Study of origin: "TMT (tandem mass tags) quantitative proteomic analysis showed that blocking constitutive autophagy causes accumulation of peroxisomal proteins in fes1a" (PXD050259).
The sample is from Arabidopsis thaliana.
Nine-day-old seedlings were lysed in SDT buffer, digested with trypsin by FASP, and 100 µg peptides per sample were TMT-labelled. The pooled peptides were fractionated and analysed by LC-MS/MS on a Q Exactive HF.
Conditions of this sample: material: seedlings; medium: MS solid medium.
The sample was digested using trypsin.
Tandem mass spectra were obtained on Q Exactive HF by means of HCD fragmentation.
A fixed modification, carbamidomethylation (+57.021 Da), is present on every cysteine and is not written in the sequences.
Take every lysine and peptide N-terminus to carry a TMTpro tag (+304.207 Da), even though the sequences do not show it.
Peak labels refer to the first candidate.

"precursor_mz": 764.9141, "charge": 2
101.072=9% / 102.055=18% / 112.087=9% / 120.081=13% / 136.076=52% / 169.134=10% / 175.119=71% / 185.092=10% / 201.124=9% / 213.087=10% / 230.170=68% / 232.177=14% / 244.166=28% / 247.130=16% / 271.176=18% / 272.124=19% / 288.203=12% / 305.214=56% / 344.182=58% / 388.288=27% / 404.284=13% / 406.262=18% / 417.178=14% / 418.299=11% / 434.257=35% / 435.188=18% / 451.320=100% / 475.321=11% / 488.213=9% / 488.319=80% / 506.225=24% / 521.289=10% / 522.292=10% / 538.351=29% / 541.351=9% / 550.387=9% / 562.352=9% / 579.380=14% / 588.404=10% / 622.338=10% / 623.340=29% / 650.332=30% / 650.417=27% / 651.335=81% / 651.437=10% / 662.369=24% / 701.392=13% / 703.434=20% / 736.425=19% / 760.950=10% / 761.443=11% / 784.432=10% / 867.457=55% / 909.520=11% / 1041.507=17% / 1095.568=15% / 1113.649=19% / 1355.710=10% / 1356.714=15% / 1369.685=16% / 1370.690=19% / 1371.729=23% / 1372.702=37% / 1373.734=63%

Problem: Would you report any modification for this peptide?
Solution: No reportable modification.

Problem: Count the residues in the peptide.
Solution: It contains 10 residues.

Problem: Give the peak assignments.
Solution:
| m/z | ion |
|---|---|
| 175.119 | y1 +R |
| 288.203 | y2 +L |
| 488.319 | y4 +TV |
| 867.457 | y7 +TYD |
| 1095.568 | y9 +ID |
| 434.257 | b1 +E |
| 662.369 | b3 +ID |
| 1041.507 | b6 +TYD |
| 271.176 | y2-NH3 |
| 406.262 | a1 |
| 102.055 | imm(E) |
| 112.087 | imm(R-NH3) |
| 136.076 | imm(Y) |
| 305.214 | intact tag |

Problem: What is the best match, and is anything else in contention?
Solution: EIDTYDTVLR - 99%

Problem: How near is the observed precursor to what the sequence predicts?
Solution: theoretical_mz=764.9125; error=+2.0 ppm.

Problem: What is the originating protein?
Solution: Sialyltransferase-like protein 2 (SIA2, Q8RY00), residues 192 to 201; number of other genes with the same peptide: 3.

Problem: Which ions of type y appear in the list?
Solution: y1, y2, y4, y7 and y9.